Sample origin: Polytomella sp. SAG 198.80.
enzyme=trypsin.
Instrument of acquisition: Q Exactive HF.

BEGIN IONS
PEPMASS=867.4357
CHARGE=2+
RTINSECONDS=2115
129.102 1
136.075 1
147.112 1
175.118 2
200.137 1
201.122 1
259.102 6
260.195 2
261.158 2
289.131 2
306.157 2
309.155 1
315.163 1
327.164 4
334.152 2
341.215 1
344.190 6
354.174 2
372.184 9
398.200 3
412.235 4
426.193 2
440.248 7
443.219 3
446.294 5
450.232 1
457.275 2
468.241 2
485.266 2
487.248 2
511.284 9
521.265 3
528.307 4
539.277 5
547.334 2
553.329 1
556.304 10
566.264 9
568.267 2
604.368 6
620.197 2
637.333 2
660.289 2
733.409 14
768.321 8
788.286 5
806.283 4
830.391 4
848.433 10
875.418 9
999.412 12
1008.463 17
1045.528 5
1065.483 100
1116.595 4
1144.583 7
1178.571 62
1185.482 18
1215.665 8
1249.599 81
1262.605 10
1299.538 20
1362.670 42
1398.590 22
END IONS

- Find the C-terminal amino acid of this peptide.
  Lysine (K).

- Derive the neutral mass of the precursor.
  1732.857 Da, the result of (m/z minus 1.00728) times 2.

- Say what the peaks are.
  1065.483 y10 | 1249.599 y12 | 1178.571 y11 | 1362.670 y13 | 1008.463 y9 | 733.409 y7 | 556.304 b6 | 848.433 y8 | 372.184 b4 | 604.368 y6 | 344.190 a4 | 259.102 b3 | 446.294 y4 | 539.277 b6-NH3 | 528.307 a6 | 485.266 b5 | 468.241 b5-NH3 | 547.334 y5 | 457.275 a5 | 354.174 b4-H2O | 260.195 y2 | 129.102 y1-H2O | 341.215 internal NLL | 147.112 y1 | 315.163 internal SNL

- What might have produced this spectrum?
  GSNLLAIGC(cam)DEGTSVIK, confident, 99%

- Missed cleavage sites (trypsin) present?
  There are none.